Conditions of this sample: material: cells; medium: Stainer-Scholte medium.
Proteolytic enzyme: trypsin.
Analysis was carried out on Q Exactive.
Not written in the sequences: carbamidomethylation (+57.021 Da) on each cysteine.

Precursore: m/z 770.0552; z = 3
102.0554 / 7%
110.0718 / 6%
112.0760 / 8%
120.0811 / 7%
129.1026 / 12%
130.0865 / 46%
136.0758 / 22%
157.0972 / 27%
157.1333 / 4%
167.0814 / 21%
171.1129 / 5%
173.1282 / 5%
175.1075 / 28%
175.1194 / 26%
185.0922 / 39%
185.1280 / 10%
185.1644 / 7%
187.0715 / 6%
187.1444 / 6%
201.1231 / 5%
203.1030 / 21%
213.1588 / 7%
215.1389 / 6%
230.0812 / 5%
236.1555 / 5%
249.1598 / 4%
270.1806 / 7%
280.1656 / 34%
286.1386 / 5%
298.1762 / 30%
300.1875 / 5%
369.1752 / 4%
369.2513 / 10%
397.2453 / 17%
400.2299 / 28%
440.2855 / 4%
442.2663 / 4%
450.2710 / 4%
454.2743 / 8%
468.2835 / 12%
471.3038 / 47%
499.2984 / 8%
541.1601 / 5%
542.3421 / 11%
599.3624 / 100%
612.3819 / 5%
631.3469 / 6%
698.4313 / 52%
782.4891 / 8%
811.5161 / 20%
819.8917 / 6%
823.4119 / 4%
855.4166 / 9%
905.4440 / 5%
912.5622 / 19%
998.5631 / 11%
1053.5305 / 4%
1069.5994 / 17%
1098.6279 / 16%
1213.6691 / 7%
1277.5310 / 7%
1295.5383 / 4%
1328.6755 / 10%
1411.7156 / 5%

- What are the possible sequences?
  TTPSIVAYM[+15.9949]DDGETLVGAPAKR
Confidence: very strong

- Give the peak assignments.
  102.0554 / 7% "imm. E"
110.0718 / 6% "unknown"
112.0760 / 8% "unknown"
120.0811 / 7% "unknown"
129.1026 / 12% "int(VG-CO)"
130.0865 / 46% "unknown"
136.0758 / 22% "imm. Y"
157.0972 / 27% "int(VG)"
157.1333 / 4% "unknown"
167.0814 / 21% "unknown"
171.1129 / 5% "int(VA)"
173.1282 / 5% "int(SI-CO)"
175.1075 / 28% "a(2)"
175.1194 / 26% "y(1)"
185.0922 / 39% "b(2)-H2O"
185.1280 / 10% "unknown"
185.1644 / 7% "int(IV-CO)"
187.0715 / 6% "int(GE)"
187.1444 / 6% "int(TL-CO)"
201.1231 / 5% "int(SI)"
203.1030 / 21% "b(2)"
213.1588 / 7% "int(IV)"
215.1389 / 6% "int(TL)"
230.0812 / 5% "unknown"
236.1555 / 5% "y(4)++"
249.1598 / 4% "unknown"
270.1806 / 7% "int(LVG)"
280.1656 / 34% "int(PSI-H2O)"
286.1386 / 5% "int(TPS)"
298.1762 / 30% "int(PSI)"
300.1875 / 5% "y(6)++"
369.1752 / 4% "b(4)-H2O"
369.2513 / 10% "unknown"
397.2453 / 17% "int(PSIV)"
400.2299 / 28% "unknown"
440.2855 / 4% "unknown"
442.2663 / 4% "unknown"
450.2710 / 4% "unknown"
454.2743 / 8% "y(4)-NH3"
468.2835 / 12% "int(PSIVA)"
471.3038 / 47% "y(4)"
499.2984 / 8% "unknown"
541.1601 / 5% "int(YM[+15.9949]DD)"
542.3421 / 11% "y(5)"
599.3624 / 100% "y(6)"
612.3819 / 5% "unknown"
631.3469 / 6% "int(PSIVAY)"
698.4313 / 52% "y(7)"
782.4891 / 8% "unknown"
811.5161 / 20% "y(8)"
819.8917 / 6% "y(15)++"
823.4119 / 4% "y(16)-CH4SO++"
855.4166 / 9% "y(16)++"
905.4440 / 5% "unknown"
912.5622 / 19% "y(9)"
998.5631 / 11% "unknown"
1053.5305 / 4% "y(20)++"
1069.5994 / 17% "unknown"
1098.6279 / 16% "y(11)"
1213.6691 / 7% "unknown"
1277.5310 / 7% "unknown"
1295.5383 / 4% "unknown"
1328.6755 / 10% "y(13)"
1411.7156 / 5% "y(14)-CH4SO"
Likely interfering peptide: LAEGVASEGLLVPQR, charge 2, m/z 769.93; its peaks: b(2) = 185.1280, y(3) = 400.2299, y(4) = 499.2984, y(5) = 612.3819, y(7) = 782.4891, y(9) = 998.5631, y(10) = 1069.5994